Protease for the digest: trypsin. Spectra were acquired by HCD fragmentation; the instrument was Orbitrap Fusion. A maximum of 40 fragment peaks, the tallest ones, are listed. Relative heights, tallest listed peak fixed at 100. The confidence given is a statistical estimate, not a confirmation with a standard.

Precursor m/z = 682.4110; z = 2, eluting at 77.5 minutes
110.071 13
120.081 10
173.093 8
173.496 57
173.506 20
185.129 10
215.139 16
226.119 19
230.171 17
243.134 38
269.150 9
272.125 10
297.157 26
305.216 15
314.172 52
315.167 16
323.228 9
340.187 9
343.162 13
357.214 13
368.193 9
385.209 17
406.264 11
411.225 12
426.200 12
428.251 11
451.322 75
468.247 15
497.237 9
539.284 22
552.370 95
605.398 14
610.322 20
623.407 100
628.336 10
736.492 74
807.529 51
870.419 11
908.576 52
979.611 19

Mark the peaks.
{"y1 +K[+304.2071]": 451.322, "y2 +T": 552.370, "y3 +A": 623.407, "y4 +L": 736.492, "y5 +A": 807.529, "y6 +T": 908.576, "y7 +A": 979.611, "b2 +LE": 243.134, "b3 +A": 314.172, "b4 +A": 385.209, "b7 +ATA": 628.336, "y3-H2O": 605.398, "b6-H2O": 539.284, "b7-H2O": 610.322, "a2": 215.139, "a4": 357.214, "int(AT)": 173.093, "int(AL)": 185.129, "int(EAA)": 272.125, "int(AAAT)": 315.167, "int(EAAA)": 343.162, "intact tag": 305.216}

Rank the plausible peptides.
#1 LEAAATALATK[+304.2071] (0.99)